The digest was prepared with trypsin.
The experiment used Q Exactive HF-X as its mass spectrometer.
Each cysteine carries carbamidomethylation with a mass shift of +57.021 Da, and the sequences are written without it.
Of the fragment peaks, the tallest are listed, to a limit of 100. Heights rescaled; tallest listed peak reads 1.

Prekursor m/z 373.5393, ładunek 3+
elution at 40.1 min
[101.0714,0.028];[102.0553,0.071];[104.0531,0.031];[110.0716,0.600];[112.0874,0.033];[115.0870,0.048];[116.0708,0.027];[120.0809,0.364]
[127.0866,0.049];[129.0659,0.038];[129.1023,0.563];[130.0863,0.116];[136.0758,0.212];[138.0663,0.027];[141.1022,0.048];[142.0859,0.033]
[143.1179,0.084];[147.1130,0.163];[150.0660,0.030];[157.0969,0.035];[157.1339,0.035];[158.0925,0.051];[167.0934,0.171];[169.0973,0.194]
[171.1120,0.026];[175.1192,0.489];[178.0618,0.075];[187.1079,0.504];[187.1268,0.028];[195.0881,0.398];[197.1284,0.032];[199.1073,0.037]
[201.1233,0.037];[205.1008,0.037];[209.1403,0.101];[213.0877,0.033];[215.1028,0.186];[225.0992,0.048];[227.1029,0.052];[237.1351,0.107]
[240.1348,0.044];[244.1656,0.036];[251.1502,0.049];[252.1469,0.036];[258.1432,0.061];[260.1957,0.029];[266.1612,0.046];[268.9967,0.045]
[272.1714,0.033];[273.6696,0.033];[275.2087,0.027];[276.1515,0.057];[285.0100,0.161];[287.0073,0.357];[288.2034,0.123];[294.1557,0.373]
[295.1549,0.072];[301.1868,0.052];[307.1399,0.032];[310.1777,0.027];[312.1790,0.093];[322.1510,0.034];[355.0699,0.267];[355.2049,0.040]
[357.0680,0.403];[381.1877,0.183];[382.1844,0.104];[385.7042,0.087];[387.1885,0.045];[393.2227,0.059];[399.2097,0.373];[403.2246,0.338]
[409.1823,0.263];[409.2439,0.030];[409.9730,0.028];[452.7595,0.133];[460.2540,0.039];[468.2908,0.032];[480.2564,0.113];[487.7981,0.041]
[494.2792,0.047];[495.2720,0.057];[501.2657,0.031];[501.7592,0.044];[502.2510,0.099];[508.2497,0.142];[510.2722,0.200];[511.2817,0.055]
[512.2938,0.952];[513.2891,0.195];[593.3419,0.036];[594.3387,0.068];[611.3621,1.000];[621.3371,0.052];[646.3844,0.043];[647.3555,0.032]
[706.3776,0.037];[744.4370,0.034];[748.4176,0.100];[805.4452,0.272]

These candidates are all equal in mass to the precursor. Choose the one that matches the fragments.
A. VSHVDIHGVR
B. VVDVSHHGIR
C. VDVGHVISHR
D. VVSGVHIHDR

It is C, VDVGHVISHR.

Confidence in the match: 0.99
Assigned peaks:
110.0716,Imm-H
112.0874,Imm-R-NH3
129.1023,int VG-CO
157.0969,int VG
158.0925,y1-NH3
167.0934,int GH-CO
175.1192,y1
187.1079,a2
195.0881,int GH
201.1233,int IS
209.1403,int HV-CO
215.1028,b2
225.0992,int SH
237.1351,int HV
294.1557,int VGH
295.1549,y2-NH3
312.1790,y2
382.1844,y3-NH3
393.2227,int VGHV
399.2097,y3
403.2246,y7(2+)
409.1823,int DVGH
452.7595,y8(2+)
480.2564,a5
494.2792,y4-H2O
495.2720,y4-NH3
501.2657,y9-H2O(2+)
501.7592,y9-NH3(2+)
508.2497,b5
510.2722,y9(2+)
512.2938,y4
594.3387,y5-NH3
611.3621,y5
748.4176,y6
805.4452,y7